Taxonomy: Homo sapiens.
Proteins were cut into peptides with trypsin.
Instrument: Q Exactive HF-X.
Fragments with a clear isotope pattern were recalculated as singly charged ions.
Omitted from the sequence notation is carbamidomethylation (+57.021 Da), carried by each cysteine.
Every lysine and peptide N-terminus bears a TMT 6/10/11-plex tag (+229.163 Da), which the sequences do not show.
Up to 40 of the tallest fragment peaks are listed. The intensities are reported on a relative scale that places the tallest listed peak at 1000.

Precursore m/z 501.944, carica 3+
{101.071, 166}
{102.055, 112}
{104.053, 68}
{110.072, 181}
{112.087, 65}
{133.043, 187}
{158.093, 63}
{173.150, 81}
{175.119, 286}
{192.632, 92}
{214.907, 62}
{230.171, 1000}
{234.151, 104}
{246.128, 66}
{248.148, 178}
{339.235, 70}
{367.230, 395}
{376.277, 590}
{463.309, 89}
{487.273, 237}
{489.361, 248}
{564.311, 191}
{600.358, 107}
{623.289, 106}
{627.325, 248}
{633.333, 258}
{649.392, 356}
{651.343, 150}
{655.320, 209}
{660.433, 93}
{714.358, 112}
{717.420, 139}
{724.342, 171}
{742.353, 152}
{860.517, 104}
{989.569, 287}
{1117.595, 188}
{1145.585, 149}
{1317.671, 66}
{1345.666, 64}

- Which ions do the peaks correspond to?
  101.071 [immonium Q], 110.072 [immonium H], 133.043 [immonium C(cam)], 230.171 [cleaved tag], 248.148 [b(2)++], 339.235 [a(1)], 367.230 [b(1)], 376.277 [y(1)], 489.361 [y(2)], 627.325 [a(3)], 649.392 [y(3)], 655.320 [b(3)], 714.358 [a(4)], 724.342 [b(4)-H2O], 742.353 [b(4)]

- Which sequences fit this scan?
  HQCSICLK, very high

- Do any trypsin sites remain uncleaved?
  Missed sites: 0.

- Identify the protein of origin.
  Zinc finger protein 579 (ZNF579, Q8NAF0), residues 270 to 277.

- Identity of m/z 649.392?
  That's y(3) at m/z 649.392, in other words the last 3 residues (CLK), charge 1+.